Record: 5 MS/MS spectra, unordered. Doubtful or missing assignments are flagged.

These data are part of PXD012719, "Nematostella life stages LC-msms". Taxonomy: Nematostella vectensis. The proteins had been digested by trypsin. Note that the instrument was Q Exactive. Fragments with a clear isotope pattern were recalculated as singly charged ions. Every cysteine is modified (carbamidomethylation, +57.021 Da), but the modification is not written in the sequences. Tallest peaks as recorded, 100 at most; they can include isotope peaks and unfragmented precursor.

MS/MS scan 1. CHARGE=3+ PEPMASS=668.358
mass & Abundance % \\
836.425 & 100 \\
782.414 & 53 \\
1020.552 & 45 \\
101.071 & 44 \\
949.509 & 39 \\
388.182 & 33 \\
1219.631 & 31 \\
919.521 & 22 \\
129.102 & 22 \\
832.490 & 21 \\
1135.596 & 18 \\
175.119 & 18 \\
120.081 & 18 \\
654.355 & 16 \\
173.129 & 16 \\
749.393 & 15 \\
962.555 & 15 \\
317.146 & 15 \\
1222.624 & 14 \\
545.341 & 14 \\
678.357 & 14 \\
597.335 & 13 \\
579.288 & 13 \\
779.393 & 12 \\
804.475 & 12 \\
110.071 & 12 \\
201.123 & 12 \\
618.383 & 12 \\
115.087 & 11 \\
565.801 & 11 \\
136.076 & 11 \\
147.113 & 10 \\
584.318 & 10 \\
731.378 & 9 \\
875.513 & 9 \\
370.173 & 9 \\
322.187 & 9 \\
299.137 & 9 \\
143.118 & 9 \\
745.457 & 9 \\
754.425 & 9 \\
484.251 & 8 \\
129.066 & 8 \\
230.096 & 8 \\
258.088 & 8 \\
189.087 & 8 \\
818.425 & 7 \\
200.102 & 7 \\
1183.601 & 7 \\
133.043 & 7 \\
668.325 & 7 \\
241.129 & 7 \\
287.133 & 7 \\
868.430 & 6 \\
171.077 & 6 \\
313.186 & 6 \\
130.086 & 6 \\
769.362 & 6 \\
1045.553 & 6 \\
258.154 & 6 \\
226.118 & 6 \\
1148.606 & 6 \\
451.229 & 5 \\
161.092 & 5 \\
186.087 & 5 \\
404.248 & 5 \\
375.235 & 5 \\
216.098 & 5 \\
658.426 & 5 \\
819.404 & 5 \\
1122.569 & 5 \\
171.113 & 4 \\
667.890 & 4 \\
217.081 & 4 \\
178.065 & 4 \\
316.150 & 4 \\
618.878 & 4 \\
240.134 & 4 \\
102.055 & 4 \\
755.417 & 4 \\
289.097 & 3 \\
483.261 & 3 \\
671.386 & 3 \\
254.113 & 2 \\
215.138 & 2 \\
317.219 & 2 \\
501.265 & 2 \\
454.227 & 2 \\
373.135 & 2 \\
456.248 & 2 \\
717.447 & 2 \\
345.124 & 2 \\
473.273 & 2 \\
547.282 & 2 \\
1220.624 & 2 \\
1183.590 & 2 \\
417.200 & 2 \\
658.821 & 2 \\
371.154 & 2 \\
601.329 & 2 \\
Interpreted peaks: 101.07 = imm. Q, 102.06 = imm. E, 129.10 = y1-H2O, 130.09 = y1-NH3, 133.04 = imm. C(cam), 147.11 = y1, 241.13 = b2-NH3, 258.15 = b2, 317.22 = y3, 345.12 = internal PCS, 404.25 = y4, 473.27 = y10-NH3++, 484.25 = b4, 597.34 = b5, 618.38 = y6, 654.36 = b6, 717.45 = y7, 782.41 = b7, 804.48 = y8, 875.51 = y9, 962.56 = y10, 1122.57 = y11, 1219.63 = y12
Top candidate: TRPEIGQPCSASVTLSGIK at M+2 - 90%

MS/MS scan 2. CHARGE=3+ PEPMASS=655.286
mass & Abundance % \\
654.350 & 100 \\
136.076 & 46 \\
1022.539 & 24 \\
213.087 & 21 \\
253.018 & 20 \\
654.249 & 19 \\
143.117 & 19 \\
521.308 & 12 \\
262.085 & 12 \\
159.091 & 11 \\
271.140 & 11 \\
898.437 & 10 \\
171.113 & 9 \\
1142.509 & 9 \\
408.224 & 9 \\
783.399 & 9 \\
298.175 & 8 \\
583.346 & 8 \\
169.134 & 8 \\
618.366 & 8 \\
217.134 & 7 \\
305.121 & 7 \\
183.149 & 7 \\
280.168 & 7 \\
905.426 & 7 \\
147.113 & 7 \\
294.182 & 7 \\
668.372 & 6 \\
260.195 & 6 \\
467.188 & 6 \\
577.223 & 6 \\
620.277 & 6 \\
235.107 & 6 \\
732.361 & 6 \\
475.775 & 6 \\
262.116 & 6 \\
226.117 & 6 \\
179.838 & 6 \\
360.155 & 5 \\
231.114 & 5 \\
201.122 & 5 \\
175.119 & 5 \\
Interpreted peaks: 147.11 = y1, 262.09 = b2, 294.18 = y2, 360.16 = internal DFP, 408.22 = y3, 521.31 = y4, 577.22 = b5, 620.28 = y10++, 668.37 = y5, 783.40 = y6, 898.44 = y7, 1142.51 = y9
Top candidate: TCVTDFPDEDDFLNFK at M+1 - 99%

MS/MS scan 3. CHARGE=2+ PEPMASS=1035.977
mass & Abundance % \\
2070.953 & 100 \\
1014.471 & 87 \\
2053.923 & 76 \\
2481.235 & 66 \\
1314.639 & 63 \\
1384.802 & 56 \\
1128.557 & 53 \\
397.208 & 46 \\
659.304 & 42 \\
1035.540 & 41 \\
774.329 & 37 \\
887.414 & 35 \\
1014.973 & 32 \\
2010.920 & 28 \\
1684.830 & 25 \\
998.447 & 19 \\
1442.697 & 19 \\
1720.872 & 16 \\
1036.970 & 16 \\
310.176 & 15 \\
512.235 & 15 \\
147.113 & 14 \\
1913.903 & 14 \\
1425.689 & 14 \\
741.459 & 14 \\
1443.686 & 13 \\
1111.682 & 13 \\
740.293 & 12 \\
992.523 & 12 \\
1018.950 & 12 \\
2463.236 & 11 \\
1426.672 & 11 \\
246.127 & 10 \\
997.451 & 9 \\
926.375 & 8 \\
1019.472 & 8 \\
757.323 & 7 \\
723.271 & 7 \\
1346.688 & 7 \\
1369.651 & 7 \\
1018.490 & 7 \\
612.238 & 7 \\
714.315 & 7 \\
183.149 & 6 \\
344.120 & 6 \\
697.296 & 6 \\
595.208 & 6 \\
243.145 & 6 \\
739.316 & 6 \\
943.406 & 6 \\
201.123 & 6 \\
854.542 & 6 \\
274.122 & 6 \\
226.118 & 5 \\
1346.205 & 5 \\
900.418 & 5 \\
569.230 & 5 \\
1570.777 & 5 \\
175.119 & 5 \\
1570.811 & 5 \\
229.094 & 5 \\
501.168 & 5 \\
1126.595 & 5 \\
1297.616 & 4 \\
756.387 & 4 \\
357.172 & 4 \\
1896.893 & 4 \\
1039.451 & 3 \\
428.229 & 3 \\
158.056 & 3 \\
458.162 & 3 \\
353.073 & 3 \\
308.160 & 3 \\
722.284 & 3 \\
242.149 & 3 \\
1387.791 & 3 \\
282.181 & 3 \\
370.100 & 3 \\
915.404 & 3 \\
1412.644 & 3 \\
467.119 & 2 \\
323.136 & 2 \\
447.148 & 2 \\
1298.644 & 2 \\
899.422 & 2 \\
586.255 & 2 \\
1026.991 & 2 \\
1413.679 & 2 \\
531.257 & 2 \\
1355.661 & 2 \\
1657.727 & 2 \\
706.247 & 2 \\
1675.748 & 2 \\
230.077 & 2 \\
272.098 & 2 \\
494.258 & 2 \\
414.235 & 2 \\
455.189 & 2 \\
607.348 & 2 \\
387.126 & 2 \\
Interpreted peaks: 147.11 = y1, 158.06 = b1, 230.08 = internal ND, 242.15 = internal LQ, 243.15 = internal NK, 272.10 = b2, 310.18 = y2, 344.12 = internal NDN, 370.10 = b3-NH3, 387.13 = b3, 397.21 = y3, 428.23 = internal QWL, 501.17 = b4, 512.24 = y4, 612.24 = b5-NH3, 659.30 = y5, 739.32 = b6-H2O, 740.29 = b6-NH3, 757.32 = b6, 774.33 = y6, 887.41 = y7, 915.40 = a7, 926.38 = b7-NH3, 943.41 = b7, 998.45 = y8-NH3, 1039.45 = b8-NH3, 1128.56 = y9, 1297.62 = b10, 1314.64 = y10, 1412.64 = b11, 1442.70 = y11, 1570.78 = y12, 1657.73 = b13-NH3, 1684.83 = y13, 1913.90 = y15, 2070.95 = parent
Top candidate: [+43.0058]-NNDNKQWLQLDFDSYK - 90%

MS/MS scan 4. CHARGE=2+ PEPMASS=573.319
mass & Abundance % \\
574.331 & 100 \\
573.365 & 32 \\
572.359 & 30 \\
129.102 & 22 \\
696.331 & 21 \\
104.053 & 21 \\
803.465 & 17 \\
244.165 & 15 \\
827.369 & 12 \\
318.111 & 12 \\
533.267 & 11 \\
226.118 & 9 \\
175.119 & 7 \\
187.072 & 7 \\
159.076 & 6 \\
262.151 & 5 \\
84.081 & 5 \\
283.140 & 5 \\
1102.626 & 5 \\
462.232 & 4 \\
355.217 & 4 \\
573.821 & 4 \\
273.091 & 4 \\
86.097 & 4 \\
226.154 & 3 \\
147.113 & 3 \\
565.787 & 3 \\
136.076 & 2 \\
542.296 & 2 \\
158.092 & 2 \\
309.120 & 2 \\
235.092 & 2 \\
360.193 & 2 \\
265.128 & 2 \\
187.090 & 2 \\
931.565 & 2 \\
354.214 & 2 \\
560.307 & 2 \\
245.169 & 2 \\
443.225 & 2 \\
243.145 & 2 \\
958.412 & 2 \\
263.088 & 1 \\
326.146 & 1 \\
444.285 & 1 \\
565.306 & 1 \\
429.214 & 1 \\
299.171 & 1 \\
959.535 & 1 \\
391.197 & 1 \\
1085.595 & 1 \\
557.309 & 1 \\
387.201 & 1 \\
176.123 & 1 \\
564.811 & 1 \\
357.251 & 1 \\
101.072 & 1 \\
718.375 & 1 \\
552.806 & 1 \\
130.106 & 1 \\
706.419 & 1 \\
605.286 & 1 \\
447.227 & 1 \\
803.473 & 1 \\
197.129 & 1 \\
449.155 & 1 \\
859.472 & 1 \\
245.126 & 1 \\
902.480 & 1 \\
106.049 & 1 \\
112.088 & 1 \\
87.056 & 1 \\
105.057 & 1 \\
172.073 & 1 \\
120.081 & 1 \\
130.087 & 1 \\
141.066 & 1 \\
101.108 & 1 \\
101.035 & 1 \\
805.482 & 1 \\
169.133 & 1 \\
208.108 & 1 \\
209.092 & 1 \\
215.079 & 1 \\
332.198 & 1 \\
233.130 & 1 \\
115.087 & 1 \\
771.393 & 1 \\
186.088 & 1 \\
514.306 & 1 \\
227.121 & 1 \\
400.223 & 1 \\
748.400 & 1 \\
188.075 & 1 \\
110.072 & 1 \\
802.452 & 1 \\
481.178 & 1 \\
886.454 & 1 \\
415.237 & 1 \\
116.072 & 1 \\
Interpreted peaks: 84.08 = imm. K-NH3, 86.10 = imm. L/I, 87.06 = imm. N, 101.04 = b1, 101.11 = imm. K, 129.10 = y1-H2O, 130.09 = y1-NH3, 130.11 = y1-H2O 13C, 136.08 = imm. Y, 147.11 = y1, 215.08 = b2, 226.15 = y2-H2O, 244.17 = y2, 245.17 = y2 13C, 326.15 = b3-NH3, 357.25 = y3, 443.23 = b8-NH3++, 444.29 = y4, 514.31 = y9-H2O++, 564.81 = parent-NH3++, 706.42 = y6, 771.39 = b7-H2O, 803.47 = y7, 902.48 = b8, 931.57 = y8
Top candidate: [+43.0058]-GNKPYVSLPK - 75%

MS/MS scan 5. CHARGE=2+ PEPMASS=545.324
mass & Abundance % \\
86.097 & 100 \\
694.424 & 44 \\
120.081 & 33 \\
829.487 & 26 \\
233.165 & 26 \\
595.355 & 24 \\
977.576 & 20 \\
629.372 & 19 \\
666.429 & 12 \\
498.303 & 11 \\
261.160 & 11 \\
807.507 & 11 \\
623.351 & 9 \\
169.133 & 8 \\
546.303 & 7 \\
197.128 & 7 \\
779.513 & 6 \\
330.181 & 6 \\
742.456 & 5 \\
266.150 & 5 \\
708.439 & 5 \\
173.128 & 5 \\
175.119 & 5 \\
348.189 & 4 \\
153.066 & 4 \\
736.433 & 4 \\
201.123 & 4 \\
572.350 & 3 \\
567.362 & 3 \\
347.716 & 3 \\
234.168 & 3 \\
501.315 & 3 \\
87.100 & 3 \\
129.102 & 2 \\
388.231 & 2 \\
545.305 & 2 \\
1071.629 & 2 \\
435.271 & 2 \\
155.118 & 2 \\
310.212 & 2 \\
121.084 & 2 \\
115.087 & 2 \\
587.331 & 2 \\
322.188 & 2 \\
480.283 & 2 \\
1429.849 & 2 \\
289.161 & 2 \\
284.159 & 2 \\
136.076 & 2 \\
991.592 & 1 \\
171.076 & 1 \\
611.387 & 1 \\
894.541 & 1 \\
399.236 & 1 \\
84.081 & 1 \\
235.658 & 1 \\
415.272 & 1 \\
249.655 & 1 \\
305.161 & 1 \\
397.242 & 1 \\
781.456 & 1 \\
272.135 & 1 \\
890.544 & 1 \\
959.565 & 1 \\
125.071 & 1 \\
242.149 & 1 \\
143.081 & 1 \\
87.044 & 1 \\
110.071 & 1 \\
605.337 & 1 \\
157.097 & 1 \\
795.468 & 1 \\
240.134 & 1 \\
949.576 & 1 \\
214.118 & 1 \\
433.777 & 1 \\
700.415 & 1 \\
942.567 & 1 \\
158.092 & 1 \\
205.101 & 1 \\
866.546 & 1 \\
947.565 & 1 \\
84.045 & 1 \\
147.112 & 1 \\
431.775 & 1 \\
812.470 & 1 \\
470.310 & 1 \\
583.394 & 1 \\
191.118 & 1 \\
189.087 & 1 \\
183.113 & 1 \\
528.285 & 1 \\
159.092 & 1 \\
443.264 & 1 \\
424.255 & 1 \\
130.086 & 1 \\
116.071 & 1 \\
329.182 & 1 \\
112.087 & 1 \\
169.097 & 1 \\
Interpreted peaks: 86.10 = imm. L/I, 87.10 = imm. L/I 13C, 112.09 = imm. R-NH3, 120.08 = imm. F, 121.08 = imm. F 13C, 158.09 = y1-NH3, 173.13 = internal LS-CO, 175.12 = y1, 183.11 = internal LS-H2O, 201.12 = internal LS, 214.12 = internal VN, 233.17 = a2, 234.17 = a2 13C, 242.15 = internal LGA, 261.16 = b2, 272.14 = y2-NH3, 289.16 = y2, 329.18 = internal SLGA, 330.18 = b3-H2O, 348.19 = b3, 388.23 = y3, 443.26 = b4-H2O, 501.32 = y4, 572.35 = y5, 629.37 = y6, 742.46 = y7, 829.49 = y8, 942.57 = y9
Top candidate: FLSLGALVNR - 99%